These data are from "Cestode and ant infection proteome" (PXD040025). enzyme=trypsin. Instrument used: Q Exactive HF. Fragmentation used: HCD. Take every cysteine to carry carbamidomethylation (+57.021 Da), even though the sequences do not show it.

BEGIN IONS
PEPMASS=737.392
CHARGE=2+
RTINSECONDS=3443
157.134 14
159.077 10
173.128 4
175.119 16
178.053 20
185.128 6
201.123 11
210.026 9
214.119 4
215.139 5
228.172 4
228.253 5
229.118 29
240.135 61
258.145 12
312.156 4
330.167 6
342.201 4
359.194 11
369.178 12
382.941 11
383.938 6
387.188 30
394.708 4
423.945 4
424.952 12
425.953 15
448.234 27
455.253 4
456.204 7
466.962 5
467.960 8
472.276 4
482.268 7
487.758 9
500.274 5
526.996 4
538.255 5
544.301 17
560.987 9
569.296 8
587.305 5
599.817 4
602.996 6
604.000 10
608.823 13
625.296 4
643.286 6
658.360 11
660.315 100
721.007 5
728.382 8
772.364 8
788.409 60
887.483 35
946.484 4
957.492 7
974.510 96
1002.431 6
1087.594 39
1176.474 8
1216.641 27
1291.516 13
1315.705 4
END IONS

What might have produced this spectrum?
1. GTVELSVKPDCIR, probability 99%

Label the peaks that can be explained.
175.119 = y1; 448.234 = y3; 660.315 = y5; 788.409 = y6; 394.708 = y6(2+); 887.483 = y7; 974.510 = y8; 487.758 = y8(2+); 1087.594 = y9; 544.301 = y9(2+); 1216.641 = y10; 608.823 = y10(2+); 1315.705 = y11; 658.360 = y11(2+); 159.077 = b2; 258.145 = b3; 387.188 = b4; 500.274 = b5; 587.305 = b6; 643.286 = y5-NH3; 957.492 = y8-NH3; 599.817 = y10-H2O(2+); 240.135 = b3-H2O; 369.178 = b4-H2O; 569.296 = b6-H2O; 359.194 = a4; 472.276 = a5; 728.382 = precursor-H2O(2+); 173.128 = TV-CO internal; 201.123 = TV internal; 228.172 = VK internal; 229.118 = VE internal; 312.156 = TVE-H2O internal; 330.167 = TVE internal; 342.201 = VEL internal

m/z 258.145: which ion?
Peak at m/z 258.145, assigned b3: the first 3 residues (GTV), charge 1+.

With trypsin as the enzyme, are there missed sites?
Missed sites: 0.

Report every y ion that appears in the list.
y1, y3, y5, y6, y7, y8, y9, y10 and y11.

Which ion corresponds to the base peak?
What appears at m/z 660.315 is y5, namely the last 5 residues (PDCIR), charge 1+.